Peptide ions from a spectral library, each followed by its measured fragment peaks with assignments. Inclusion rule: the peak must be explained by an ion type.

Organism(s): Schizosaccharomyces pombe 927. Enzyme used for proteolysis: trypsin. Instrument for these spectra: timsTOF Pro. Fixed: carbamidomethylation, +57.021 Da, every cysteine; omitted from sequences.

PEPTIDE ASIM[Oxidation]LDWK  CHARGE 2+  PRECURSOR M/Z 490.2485
272.159[5] [b3+] 333.192[56] [y2+] 376.156[32] [internal M[Oxidation]LD] 411.212[10] [y6++] 415.196[10] [internal LDW]
430.204[6] [y3-H2O+] 448.215[33] [y3+] 543.288[8] [y4-H2O+] 561.303[43] [y4+] 644.340[75] [y5-CH4SO+]
708.338[100] [y5+] 757.424[30] [y6-CH4SO+] 821.425[22] [y6+] 844.459[25] [y7-CH4SO+]
P(correct): 99%

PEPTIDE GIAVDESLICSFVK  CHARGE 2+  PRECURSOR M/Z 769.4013
242.150[12] [b3+] 341.219[26] [b4+] 361.152[11] [internal ICS] 393.247[15] [y3+] 480.284[25] [y4+]
640.312[100] [y5+] 672.317[20] [b7+] 675.333[18] [y12-H2O++] 753.397[82] [y6+] 898.473[16] [b9+]
953.508[22] [y8+] 1064.554[16] [y9-H2O+] 1197.577[30] [y10+] 1198.583[37] [y10+ isotope]
P(correct): 99%

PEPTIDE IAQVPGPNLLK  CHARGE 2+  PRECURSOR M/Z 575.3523
313.188[17] [b3+] 321.206[1] [y6++] 325.186[3] [internal QVP] 366.179[2] [internal PGPN] 369.729[2] [y7++]
373.276[1] [y3+] 382.206[4] [internal QVPG] 470.298[1] [y4-NH3+] 584.377[15] [y5+] 592.344[9] [internal PGPNLL]
641.396[10] [y6+] 738.449[100] [y7+] 837.519[11] [y8+] 948.555[2] [y9-NH3+] 1036.619[2] [y10+]
P(correct): 99%